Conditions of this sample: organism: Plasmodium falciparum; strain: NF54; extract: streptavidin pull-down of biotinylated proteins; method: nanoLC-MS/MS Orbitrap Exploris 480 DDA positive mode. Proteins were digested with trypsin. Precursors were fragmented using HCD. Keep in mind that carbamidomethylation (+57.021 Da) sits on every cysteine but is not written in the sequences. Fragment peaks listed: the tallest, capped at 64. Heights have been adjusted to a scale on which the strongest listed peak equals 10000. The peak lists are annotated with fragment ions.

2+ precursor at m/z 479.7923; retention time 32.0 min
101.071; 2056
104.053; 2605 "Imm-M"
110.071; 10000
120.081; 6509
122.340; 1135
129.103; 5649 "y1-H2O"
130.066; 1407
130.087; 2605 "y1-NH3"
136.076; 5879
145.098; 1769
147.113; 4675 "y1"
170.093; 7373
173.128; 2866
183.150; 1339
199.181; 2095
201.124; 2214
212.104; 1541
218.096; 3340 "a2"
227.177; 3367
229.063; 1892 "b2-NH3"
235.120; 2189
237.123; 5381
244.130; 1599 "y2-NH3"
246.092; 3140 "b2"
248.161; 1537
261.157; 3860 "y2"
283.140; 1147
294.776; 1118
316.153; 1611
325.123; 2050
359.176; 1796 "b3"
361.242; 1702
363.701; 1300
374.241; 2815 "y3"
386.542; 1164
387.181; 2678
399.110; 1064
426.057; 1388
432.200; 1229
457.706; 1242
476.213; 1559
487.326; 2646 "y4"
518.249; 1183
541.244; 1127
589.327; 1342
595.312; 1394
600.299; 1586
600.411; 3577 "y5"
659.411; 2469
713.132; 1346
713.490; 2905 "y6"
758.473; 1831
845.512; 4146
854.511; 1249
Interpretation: NMLLIINK, 0.99
Modified residues: none; Formula: C43H79N11O11S; Calculated monoisotopic mass: 957.5681 Da; Bond coverage: 6 of 7; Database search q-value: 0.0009